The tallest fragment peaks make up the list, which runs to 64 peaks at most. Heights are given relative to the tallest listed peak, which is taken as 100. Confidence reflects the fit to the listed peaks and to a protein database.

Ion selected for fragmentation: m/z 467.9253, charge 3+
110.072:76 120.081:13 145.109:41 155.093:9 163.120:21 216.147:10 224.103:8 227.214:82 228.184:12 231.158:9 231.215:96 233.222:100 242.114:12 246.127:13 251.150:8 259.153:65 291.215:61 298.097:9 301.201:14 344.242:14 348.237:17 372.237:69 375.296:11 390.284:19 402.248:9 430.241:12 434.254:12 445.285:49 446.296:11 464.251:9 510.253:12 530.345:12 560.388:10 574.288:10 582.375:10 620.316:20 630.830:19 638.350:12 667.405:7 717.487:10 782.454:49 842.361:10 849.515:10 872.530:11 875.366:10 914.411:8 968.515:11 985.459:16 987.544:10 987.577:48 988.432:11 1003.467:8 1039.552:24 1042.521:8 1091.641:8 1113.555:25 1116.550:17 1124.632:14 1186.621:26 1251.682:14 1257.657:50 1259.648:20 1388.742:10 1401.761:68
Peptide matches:
- [iTRAQ4plex]-AFAADAEAVVK[iTRAQ4plex] plus a sodium ion in place of a proton (+21.982 Da), site not determined [0.90]
From protein: Phosphoglycerate kinase (pgk, Q5F5K5); Taxon: Neisseria gonorrhoeae; Measured neutral mass: 1400.754 Da
Peak identities:
immonium F	120.081
whole tag	145.109
b1+	216.147
y1+	291.215
y2+	390.284
b3+	434.254
y4+	560.388
b5+	620.316
y6+	782.454
y8+	968.515
y9+	1039.552
y10+	1186.621
parent+	1401.761

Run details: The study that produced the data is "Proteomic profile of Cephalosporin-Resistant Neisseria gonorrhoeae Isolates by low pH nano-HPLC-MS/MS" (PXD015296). Material from Neisseria gonorrhoeae was analysed. Sample details: material: cells; medium: GC agar; time: 20 h growth; extract: whole-cell lysate, tryptic peptides; itraq channels: reference strain ATCC 49226 (114) and three cephalosporin-resistant clinical isolates (115, 116, 117). Proteolysis: trypsin. Analysis was carried out on Q Exactive.